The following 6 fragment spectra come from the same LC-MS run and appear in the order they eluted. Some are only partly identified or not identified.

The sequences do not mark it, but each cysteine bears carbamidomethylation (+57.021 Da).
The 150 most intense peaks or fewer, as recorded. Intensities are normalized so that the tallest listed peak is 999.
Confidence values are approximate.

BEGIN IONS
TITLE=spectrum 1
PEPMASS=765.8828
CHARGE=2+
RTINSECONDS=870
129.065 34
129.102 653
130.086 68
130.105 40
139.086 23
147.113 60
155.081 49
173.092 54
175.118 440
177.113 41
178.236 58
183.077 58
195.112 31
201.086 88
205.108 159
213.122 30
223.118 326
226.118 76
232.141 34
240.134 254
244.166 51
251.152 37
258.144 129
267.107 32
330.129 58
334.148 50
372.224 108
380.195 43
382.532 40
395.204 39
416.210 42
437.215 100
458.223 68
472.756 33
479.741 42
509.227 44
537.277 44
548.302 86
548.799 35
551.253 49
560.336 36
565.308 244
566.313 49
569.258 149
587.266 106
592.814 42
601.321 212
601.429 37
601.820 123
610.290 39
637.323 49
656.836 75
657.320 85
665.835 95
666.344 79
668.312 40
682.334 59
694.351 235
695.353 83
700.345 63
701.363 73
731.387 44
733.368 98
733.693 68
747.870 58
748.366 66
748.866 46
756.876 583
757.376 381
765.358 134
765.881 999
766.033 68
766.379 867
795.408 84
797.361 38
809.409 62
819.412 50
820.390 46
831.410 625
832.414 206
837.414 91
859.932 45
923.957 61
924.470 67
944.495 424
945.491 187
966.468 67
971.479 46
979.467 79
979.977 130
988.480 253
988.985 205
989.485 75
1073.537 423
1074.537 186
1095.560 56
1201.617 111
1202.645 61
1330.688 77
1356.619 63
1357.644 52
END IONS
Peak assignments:
y(1) 175.118
y(3) 437.215
y(4) 565.308
y(5) 694.351
y(6) 831.410
y(6)²⁺ 416.210
y(7) 944.495
y(7)²⁺ 472.756
y(8) 1073.537
y(8)²⁺ 537.277
y(9) 1201.617
y(9)²⁺ 601.321
y(10) 1330.688
y(10)²⁺ 665.835
y(11)²⁺ 701.363
b(2) 201.086
b(3) 330.129
b(4) 458.223
b(5) 587.266
b(6) 700.345
b(7) 837.414
b(8) 966.468
b(11) 1356.619
y(9)-NH3²⁺ 592.814
y(10)-H2O²⁺ 656.836
y(10)-NH3²⁺ 657.320
b(2)-H2O 183.077
b(5)-H2O 569.258
b(6)-H2O 682.334
b(7)-H2O 819.412
b(7)-NH3 820.390
a(2) 173.092
a(7) 809.409
precursor-H2O²⁺ 756.876
precursor²⁺ 765.881
internal-EK-H2O 240.134
internal-LH 251.152
internal-EK 258.144
internal-HE 267.107
internal-ELH 380.195
internal-HEK 395.204
y(4) isotope 566.313
y(9)²⁺ isotope 601.820
y(5) isotope 695.353
precursor-H2O²⁺ isotope 757.376
precursor²⁺ isotope 766.379
y(6) isotope 832.414
y(7) isotope 945.491
y(8) isotope 1074.537
Putative peptide: EAEKELHEKFDR
Estimated confidence: 0.99
Alternative assignments: none

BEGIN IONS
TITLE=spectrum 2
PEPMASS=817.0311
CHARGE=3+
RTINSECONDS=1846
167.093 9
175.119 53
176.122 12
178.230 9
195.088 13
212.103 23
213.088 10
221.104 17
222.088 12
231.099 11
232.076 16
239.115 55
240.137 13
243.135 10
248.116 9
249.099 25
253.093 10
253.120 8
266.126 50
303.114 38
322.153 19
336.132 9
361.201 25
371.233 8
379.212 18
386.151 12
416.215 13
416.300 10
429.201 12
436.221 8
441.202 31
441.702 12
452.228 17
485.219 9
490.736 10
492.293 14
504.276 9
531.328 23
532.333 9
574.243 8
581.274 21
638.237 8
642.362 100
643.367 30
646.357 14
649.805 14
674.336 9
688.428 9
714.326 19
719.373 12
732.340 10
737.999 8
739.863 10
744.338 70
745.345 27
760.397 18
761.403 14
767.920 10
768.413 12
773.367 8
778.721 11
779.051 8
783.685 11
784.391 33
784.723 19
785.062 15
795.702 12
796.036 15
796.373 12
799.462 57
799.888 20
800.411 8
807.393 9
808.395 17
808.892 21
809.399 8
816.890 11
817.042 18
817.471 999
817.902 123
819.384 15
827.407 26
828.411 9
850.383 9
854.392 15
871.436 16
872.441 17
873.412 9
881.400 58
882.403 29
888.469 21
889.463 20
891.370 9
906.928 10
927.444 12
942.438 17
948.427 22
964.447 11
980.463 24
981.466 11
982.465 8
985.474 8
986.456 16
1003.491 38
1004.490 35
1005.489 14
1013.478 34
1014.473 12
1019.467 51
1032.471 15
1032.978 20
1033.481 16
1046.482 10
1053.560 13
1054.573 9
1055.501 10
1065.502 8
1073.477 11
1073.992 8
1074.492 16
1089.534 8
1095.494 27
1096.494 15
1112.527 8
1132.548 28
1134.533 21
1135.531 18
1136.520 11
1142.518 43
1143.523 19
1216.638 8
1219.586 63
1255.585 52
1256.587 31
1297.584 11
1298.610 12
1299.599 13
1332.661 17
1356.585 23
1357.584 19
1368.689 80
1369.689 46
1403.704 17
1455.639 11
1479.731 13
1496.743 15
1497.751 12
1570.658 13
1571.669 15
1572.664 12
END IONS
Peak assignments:
y(1) 175.119
y(3) 452.228
y(4) 581.274
y(5) 744.338
y(6) 881.400
y(6)²⁺ 441.202
y(7) 980.463
y(7)²⁺ 490.736
y(8) 1095.494
y(10) 1356.585
y(11) 1455.639
y(12) 1570.658
y(16)²⁺ 1032.471
b(2) 239.115
b(3) 386.151
b(5) 638.237
b(2)-H2O 221.104
b(3)-CH4SO 322.153
b(5)-CH4SO 574.243
precursor-CH4SO³⁺ 795.702
y(1) isotope 176.122
y(6)²⁺ isotope 441.702
y(5) isotope 745.345
precursor-CH4SO³⁺ isotope 796.036
precursor-CH4SO³⁺ 2nd isotope 796.373
y(6) isotope 882.403
y(7) isotope 981.466
y(7) 2nd isotope 982.465
y(16)²⁺ isotope 1032.978
y(16)²⁺ 2nd isotope 1033.481
y(8) isotope 1096.494
y(10) isotope 1357.584
y(12) isotope 1571.669
y(12) 2nd isotope 1572.664
Putative peptide: THM[+15.9949]HDLKDVTCDVHYENYR
Estimated confidence: 0.99
Alternative assignments: none

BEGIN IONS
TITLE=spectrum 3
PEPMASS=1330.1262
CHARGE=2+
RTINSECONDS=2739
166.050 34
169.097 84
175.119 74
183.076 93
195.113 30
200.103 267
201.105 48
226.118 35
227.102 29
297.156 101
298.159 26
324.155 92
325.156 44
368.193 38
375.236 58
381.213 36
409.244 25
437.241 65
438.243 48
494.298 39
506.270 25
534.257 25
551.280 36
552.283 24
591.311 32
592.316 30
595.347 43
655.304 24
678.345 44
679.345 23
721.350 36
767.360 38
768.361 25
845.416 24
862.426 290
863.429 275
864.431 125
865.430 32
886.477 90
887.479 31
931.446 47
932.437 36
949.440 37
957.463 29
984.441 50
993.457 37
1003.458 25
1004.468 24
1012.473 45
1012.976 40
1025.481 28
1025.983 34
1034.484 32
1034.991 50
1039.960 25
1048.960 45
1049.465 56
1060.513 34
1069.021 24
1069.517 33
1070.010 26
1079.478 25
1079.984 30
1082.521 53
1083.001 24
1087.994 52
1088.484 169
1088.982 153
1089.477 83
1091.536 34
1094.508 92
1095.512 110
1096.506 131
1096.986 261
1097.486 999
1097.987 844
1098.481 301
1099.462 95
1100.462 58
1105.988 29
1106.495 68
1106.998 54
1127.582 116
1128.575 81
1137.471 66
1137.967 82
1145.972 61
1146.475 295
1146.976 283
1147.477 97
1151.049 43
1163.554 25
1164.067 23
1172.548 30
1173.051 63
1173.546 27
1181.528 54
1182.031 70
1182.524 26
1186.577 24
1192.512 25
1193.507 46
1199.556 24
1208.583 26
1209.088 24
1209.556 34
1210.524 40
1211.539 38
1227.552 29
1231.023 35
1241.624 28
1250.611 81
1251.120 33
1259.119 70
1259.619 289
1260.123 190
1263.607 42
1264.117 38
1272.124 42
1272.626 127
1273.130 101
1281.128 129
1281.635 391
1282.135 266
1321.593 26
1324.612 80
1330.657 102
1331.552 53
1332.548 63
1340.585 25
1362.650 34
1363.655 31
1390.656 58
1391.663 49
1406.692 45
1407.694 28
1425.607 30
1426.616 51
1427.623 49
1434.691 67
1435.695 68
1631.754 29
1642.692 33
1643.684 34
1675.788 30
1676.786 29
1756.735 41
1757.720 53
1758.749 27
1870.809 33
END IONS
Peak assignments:
y(3) 381.213
y(4) 494.298
y(5) 595.347
y(8) 886.477
y(11) 1127.582
b(12) 1332.548
b(18) 1870.809
b(9)-H3PO4 993.457
b(14)-H3PO4 1434.691
b(17)-H3PO4 1675.788
b(17)-NH3 1756.735
b(21)-H3PO4²⁺ 1034.484
precursor-H3PO4²⁺ 1281.128
y(8) isotope 887.479
b(21)-H3PO4²⁺ isotope 1034.991
y(11) isotope 1128.575
b(14)-H3PO4 isotope 1435.695
b(17)-H3PO4 isotope 1676.786
Putative peptide: T[+79.9663]SSESIYSRPGSSIPGSPGHTIYAK
Estimated confidence: 0.50
Alternative assignments: TS[+79.9663]SESIYSRPGSSIPGSPGHTIYAK, probability 0.10; TSS[+79.9663]ESIYSRPGSSIPGSPGHTIYAK, probability 0.10; TSSES[+79.9663]IYSRPGSSIPGSPGHTIYAK, probability 0.05
Localization is not certain.

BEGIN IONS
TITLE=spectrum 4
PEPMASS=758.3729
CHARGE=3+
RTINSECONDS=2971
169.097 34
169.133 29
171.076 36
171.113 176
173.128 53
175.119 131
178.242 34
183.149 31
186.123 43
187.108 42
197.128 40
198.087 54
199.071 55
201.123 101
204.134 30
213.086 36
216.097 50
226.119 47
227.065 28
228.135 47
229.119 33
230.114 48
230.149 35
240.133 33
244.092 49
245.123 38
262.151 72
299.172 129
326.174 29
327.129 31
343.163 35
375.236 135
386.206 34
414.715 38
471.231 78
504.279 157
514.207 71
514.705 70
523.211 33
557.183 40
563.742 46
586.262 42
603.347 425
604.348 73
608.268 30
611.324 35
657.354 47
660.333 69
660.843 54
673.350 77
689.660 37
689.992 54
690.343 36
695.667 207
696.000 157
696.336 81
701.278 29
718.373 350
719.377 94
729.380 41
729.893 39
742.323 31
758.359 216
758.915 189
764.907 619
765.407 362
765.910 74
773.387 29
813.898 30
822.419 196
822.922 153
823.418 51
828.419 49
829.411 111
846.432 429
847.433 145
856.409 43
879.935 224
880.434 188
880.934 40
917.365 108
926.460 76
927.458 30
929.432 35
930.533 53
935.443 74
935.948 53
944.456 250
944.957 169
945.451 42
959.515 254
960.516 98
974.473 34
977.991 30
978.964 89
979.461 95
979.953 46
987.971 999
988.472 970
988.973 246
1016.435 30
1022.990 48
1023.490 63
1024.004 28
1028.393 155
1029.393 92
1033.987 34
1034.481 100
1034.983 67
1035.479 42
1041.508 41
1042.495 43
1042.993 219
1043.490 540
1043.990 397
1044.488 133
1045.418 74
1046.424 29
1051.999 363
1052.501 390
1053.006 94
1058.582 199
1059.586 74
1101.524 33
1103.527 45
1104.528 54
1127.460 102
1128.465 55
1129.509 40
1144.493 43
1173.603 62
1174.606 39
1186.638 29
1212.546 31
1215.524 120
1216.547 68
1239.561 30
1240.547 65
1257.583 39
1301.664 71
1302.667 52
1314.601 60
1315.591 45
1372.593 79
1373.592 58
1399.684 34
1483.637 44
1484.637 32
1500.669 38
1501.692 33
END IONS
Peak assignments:
y(1) 175.119
y(2) 262.151
y(3) 375.236
y(4) 504.279
y(5) 603.347
y(6) 718.373
y(7) 846.432
y(8) 959.515
y(9) 1058.582
y(10) 1173.603
y(11) 1301.664
y(13)²⁺ 764.907
y(14)²⁺ 822.419
y(15)²⁺ 879.935
y(16)²⁺ 944.456
y(17)²⁺ 987.971
y(18)²⁺ 1051.999
b(2) 171.113
b(3) 299.172
b(4) 386.206
b(11) 1215.524
b(11)²⁺ 608.268
b(12) 1314.601
y(2)-NH3 245.123
y(7)-H2O 828.419
y(7)-NH3 829.411
y(7)-H2O²⁺ 414.715
y(16)-H2O²⁺ 935.443
y(17)-H2O²⁺ 978.964
y(18)-H2O²⁺ 1042.993
y(18)-NH3²⁺ 1043.490
internal-IS-CO 173.128
internal-QS-H2O 198.087
internal-IS 201.123
internal-QS 216.097
internal-VQ 228.135
internal-VE 229.119
internal-QD 244.092
internal-QDV 343.163
internal-DARQ 471.231
y(5) isotope 604.348
y(6) isotope 719.377
y(13)²⁺ isotope 765.407
y(13)²⁺ 2nd isotope 765.910
y(14)²⁺ isotope 822.922
y(14)²⁺ 2nd isotope 823.418
y(7) isotope 847.433
y(15)²⁺ isotope 880.434
y(15)²⁺ 2nd isotope 880.934
y(16)-H2O²⁺ isotope 935.948
y(16)²⁺ isotope 944.957
y(16)²⁺ 2nd isotope 945.451
y(8) isotope 960.516
y(17)-H2O²⁺ isotope 979.461
y(17)²⁺ isotope 988.472
y(17)²⁺ 2nd isotope 988.973
y(18)-NH3²⁺ isotope 1043.990
y(18)-NH3²⁺ 2nd isotope 1044.488
y(18)²⁺ isotope 1052.501
y(18)²⁺ 2nd isotope 1053.006
y(9) isotope 1059.586
y(10) isotope 1174.606
y(11) isotope 1302.667
Putative peptide: AVQSEDDARQDVIQDVEISR
Estimated confidence: 0.99
Alternative assignments: none

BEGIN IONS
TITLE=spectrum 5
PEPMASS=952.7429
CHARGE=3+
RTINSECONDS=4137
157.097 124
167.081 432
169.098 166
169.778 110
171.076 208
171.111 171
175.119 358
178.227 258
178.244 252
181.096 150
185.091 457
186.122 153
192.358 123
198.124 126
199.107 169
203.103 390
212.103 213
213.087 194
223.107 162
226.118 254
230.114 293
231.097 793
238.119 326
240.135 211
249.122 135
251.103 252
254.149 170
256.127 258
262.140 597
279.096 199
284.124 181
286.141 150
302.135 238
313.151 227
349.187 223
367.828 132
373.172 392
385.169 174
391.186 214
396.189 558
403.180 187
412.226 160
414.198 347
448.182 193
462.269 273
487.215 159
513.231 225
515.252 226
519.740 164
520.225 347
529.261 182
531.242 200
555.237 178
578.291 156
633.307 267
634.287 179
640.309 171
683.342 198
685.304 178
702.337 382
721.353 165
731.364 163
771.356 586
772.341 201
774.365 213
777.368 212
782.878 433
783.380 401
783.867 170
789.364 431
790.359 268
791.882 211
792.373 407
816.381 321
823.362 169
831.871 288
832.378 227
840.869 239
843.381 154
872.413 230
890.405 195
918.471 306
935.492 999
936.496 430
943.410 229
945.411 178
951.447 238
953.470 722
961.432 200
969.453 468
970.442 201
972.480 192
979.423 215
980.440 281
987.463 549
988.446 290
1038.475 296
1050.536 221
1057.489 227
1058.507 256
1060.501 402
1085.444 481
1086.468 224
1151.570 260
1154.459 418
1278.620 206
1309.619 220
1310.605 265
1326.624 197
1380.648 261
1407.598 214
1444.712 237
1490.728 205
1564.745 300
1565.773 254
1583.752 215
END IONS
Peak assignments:
y(2) 262.140
y(3) 391.186
y(4) 520.225
y(5) 633.307
y(9) 1085.444
b(2) 231.097
b(3) 302.135
b(4) 403.180
b(5) 531.242
b(8) 816.381
b(9) 979.423
y(3)-H2O 373.172
y(6)-H3PO4 702.337
y(7)-H3PO4 789.364
y(8)-H3PO4 890.405
y(9)-H3PO4 987.463
y(10)-H3PO4 1154.459
y(11)-H3PO4²⁺ 634.287
y(16)-H3PO4²⁺ 840.869
b(2)-H2O 213.087
b(3)-H2O 284.124
b(4)-H2O 385.169
b(5)-H2O 513.231
b(7)-H2O 683.342
b(9)-H2O 961.432
b(10)-H2O 1060.501
a(2) 203.103
a(9) 951.447
internal-AGT-H2O 212.103
internal-AGT 230.114
internal-PSA-H2O 238.119
internal-PSA 256.127
internal-GLD 286.141
internal-PSAG 313.151
internal-QGLD 414.198
Putative peptide: TEATQGLDYVPSAGTIS[+79.9663]PTSS[+79.9663]LEEDK
Estimated confidence: 0.85
Alternative assignments: TEATQGLDYVPSAGTIS[+79.9663]PTS[+79.9663]SLEEDK, probability 0.10
Localization is not certain.

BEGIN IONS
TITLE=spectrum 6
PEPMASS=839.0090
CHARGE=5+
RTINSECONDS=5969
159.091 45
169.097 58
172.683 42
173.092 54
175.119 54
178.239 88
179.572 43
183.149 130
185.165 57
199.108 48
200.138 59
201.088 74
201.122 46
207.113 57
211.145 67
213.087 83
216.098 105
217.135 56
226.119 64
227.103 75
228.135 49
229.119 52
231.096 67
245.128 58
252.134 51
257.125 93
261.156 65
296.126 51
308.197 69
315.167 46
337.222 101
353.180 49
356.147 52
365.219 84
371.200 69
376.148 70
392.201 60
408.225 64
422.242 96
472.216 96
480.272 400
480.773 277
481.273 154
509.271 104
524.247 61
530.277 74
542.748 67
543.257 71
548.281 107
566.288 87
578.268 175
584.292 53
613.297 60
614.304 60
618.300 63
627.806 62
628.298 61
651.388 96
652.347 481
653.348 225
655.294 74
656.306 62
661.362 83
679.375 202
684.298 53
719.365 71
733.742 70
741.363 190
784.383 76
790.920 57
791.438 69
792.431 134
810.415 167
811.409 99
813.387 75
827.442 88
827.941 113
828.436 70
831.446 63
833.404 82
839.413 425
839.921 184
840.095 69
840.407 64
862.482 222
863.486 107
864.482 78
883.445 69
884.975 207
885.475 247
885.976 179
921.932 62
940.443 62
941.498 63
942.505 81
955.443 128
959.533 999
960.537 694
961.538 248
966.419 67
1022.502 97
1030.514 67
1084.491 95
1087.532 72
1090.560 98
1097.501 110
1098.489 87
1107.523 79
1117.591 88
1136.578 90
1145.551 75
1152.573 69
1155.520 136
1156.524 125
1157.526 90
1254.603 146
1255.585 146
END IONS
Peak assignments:
y(2) 261.156
y(3) 408.225
y(5) 652.347
y(7) 862.482
y(8) 959.533
y(8)²⁺ 480.272
y(17)²⁺ 884.975
b(2) 216.098
b(4) 472.216
b(8) 955.443
b(9) 1084.491
b(9)²⁺ 542.748
b(10) 1155.520
b(10)²⁺ 578.268
b(11) 1254.603
b(11)²⁺ 627.806
y(8)-NH3 942.505
y(16)-H2O²⁺ 827.442
y(16)-NH3²⁺ 827.941
internal-PGP 252.134
internal-PPL 308.197
internal-LGSG 315.167
internal-PEE 356.147
internal-IPGP 365.219
internal-PGPLG 422.242
internal-PGPLGS 509.271
internal-PEEEAV 655.294
y(8)²⁺ isotope 480.773
y(8)²⁺ 2nd isotope 481.273
y(5) isotope 653.348
y(16)-NH3²⁺ isotope 828.436
y(7) isotope 863.486
y(7) 2nd isotope 864.482
y(17)²⁺ isotope 885.475
y(17)²⁺ 2nd isotope 885.976
y(8) isotope 960.537
y(8) 2nd isotope 961.538
b(10) isotope 1156.524
b(10) 2nd isotope 1157.526
Putative peptide: SQQQKPEEEAVSSSQS[+79.9663]PTATEIPGPLGSGLMPPLPFFNK
Estimated confidence: 0.40
Alternative assignments: SQQQKPEEEAVSS[+79.9663]SQSPTATEIPGPLGSGLMPPLPFFNK, probability 0.15; SQQQKPEEEAVSSS[+79.9663]QSPTATEIPGPLGSGLMPPLPFFNK, probability 0.15; SQQQKPEEEAVS[+79.9663]SSQSPTATEIPGPLGSGLMPPLPFFNK, probability 0.05
Localization is not certain.

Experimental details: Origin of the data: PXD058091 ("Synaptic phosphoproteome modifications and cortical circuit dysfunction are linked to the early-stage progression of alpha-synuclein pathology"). Origin (species): Mus musculus. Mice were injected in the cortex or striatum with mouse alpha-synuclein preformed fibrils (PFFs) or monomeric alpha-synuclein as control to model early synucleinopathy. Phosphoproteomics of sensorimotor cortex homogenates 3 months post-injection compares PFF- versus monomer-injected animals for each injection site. Cortex homogenized in ammonium bicarbonate with inhibitors, acetone precipitated, reduced/alkylated (iodoethanol), barocycler trypsin digestion, C18 desalting, PolyMAC phosphopeptide enrichment; nanoLC C18 160-min gradient, Orbitrap Fusion Lumos DDA HCD. Sample details: strain: C57; material: sensorimotor cortex homogenate; treatment: alpha-synuclein preformed fibrils; time: 3 months post-injection; extract: phosphopeptide enrichment (PolyMAC). Cleavage enzyme: trypsin. Instrument: Orbitrap Fusion Lumos, HCD.